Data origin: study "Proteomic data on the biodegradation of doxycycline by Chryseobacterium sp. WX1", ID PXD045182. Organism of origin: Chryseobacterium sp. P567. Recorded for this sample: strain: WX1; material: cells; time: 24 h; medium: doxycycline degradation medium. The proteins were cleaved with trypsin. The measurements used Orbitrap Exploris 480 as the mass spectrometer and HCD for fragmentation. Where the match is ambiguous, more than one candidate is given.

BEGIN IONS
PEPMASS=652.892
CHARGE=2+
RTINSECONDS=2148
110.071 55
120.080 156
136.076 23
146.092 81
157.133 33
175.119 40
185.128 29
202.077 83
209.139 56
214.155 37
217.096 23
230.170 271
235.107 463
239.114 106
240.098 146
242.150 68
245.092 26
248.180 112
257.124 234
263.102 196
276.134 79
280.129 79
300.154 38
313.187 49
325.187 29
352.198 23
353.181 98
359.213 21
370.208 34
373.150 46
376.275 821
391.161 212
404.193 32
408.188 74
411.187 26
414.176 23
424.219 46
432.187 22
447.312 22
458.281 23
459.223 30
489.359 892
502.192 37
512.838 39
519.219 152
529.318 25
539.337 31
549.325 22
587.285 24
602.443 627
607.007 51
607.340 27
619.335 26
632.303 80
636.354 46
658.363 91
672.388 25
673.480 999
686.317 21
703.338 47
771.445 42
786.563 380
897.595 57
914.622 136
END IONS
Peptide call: DFQQLAIIK[TMT6plex]
ID confidence: almost certain, 99%
Formula: C58[13C]4H102N13[15N]O16
Explained intensity: 78%
Residues whose order the peaks leave open: D1-F2
Fragment annotation:
- 120.080: imm(F)
- 157.133: int. LA-CO
- 185.128: int. LA
- 214.155: int. QL-CO
- 230.170: cleaved tag
- 235.107: a2
- 242.150: int. QL
- 245.092: b2-H2O
- 257.124: int. QQ
- 263.102: b2
- 276.134: int. FQ
- 313.187: int. QLA
- 370.208: int. QQL
- 373.150: b3-H2O
- 376.275: y1
- 391.161: b3
- 404.193: int. FQQ
- 489.359: y2
- 502.192: b4-NH3
- 519.219: b4
- 602.443: y3
- 632.303: b5
- 673.480: y4
- 686.317: b6-NH3
- 703.338: b6
- 786.563: y5
- 897.595: y6-NH3
- 914.622: y6